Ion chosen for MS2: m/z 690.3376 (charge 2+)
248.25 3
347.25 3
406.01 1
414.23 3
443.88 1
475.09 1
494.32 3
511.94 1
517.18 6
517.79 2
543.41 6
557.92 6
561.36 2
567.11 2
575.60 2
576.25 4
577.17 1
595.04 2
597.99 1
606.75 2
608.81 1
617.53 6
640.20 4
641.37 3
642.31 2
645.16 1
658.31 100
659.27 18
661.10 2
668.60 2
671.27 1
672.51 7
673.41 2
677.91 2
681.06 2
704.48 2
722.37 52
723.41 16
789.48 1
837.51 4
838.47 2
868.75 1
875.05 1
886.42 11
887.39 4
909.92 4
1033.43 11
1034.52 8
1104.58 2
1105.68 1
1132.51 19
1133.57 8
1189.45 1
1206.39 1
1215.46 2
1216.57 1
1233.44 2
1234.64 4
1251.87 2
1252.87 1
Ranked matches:
* RQEEDPMFVTK	almost certain, 99%
Mods: none; Monoisotopic mass: 1378.6551 Da; Error: +4.0 ppm; Explained intensity: 75%; Cleavages seen: 7 of 10; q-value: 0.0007; Protein match: Replication protein A subunit (Tb11.01.0870, Q384B5); Protein positions: 380-390; Measured neutral mass: 1378.661 Da
Assignments: 248.25 [y2], 347.25 [y3], 414.23 [b3], 494.32 [y4], 543.41 [b4], 640.20 [b5-H2O], 658.31 [b5], 659.27 [b5 iso1], 722.37 [y6], 723.41 [y6 iso1], 837.51 [y7], 838.47 [y7 iso1], 886.42 [b7], 887.39 [b7 iso1], 1033.43 [b8], 1034.52 [b8 iso1], 1104.58 [a9], 1132.51 [b9], 1133.57 [b9 iso1], 1233.44 [b10]

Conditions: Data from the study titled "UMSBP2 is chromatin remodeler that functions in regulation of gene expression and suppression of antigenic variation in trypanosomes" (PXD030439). The sample was taken from Trypanosoma brucei. Enzyme: trypsin. Fragmentation by CID; spectra measured on LTQ Orbitrap. Low-resolution MS/MS; allow 0.5 m/z on fragment masses.